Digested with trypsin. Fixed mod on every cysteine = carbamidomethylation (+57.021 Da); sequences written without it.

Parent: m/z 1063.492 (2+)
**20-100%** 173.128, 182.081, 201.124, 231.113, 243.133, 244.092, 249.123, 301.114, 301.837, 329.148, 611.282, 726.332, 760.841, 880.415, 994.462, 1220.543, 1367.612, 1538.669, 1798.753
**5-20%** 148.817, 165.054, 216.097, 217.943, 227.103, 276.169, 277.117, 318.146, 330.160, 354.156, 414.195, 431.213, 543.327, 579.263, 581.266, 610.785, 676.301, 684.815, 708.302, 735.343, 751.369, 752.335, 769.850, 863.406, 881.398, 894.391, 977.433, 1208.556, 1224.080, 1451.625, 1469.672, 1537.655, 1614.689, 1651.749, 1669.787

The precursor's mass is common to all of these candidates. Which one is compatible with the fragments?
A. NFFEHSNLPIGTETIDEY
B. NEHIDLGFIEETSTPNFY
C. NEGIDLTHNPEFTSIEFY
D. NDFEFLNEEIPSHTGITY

Candidate C.

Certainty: very high
Matched peaks: b9 994.462 | b12 1367.612 | y2 329.148 | y1 182.081 | b11 1220.543 | b2 244.092 | b14-NH3 1538.669 | b3 301.114 | internal-FT 249.123 | b8 880.415 | internal-FT-H2O 231.113 | b7-NH3 726.332 | internal-SI 201.124 | internal-SI-CO 173.128 | internal-IE 243.133 | b15-NH3 1651.749 | b14-NH3 2+ 769.850 | b9-NH3 977.433 | b11 2+ 610.785 | b4 414.195 | b13-NH3 1451.625 | b8-NH3 863.406 | internal-TSIE 431.213 | internal-EF 277.117 | internal-PE 227.103 | a2 216.097